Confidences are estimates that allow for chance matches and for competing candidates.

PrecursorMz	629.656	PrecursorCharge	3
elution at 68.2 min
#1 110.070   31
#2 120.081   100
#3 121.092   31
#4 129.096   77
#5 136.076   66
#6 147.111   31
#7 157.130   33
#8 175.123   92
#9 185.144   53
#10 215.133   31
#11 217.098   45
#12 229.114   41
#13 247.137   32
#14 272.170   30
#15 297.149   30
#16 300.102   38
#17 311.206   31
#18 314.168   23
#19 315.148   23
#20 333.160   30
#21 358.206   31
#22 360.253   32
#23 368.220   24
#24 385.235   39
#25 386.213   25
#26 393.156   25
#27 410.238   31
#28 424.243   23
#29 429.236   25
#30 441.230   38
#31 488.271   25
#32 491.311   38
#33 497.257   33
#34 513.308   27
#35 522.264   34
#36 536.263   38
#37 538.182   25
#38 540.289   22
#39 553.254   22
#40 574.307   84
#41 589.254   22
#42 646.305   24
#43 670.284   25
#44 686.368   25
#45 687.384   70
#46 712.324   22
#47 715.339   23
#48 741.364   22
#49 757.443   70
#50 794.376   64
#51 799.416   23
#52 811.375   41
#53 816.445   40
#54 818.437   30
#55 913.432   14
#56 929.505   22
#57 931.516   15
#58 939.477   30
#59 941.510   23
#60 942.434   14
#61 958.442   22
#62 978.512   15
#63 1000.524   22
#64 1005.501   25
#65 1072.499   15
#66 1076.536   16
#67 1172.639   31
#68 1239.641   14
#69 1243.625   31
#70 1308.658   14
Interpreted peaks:
| m/z | ion |
|---|---|
| 687.384 | y6 |
| 929.505 | y8 |
| 574.307 | y10++ |
| 441.230 | b4 |
| 811.375 | b8 |
| 958.442 | b9 |
| 536.263 | b10++ |
| 110.070 | imm H |
| 120.081 | imm F |
Top candidate: FGHVNNAAFIEIAQEAR
Certainty: 90%
Also possible: none
Formula: C84H127N25O25
Bond coverage: 6 of 16
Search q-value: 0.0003
Species: Corynebacterium glutamicum

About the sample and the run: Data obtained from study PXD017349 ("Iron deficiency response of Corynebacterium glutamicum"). Derived from Corynebacterium glutamicum ATCC 13032. Sample conditions: strain: ATCC 13032; genotype: wild type; material: cells; medium: glucose minimal medium; time: late exponential phase; treatment: regular iron; dose: 36 µM iron. Digestion: trypsin. The instrument in this experiment was TripleTOF 6600.